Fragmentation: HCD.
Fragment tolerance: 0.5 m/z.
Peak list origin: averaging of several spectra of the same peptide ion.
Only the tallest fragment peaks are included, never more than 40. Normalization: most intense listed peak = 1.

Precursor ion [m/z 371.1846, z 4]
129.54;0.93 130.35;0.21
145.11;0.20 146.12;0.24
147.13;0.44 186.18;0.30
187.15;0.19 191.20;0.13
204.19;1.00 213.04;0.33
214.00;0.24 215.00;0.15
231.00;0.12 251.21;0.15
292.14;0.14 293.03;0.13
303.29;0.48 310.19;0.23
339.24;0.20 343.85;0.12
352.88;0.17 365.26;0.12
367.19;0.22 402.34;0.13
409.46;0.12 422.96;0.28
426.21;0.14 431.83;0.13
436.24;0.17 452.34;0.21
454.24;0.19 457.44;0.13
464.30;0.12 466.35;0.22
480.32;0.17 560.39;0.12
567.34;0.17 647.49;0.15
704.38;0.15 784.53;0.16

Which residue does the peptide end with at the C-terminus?
K = lysine.

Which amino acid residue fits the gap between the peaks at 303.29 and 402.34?
The gap equals 99.05 and corresponds to valine (V), which has a residue mass of 99.07.

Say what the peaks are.
y1 +K (147.13); y2 +G (204.19); y3 +V (303.29); y4 +V (402.34); y6 +GT (560.39); y7 +S (647.49); y8 +H (784.53); y2-18 (186.18); b8-18^2+ (409.46); a2 (191.20)

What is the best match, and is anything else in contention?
{"MSGGDHIHSGTVVGK": "99%"}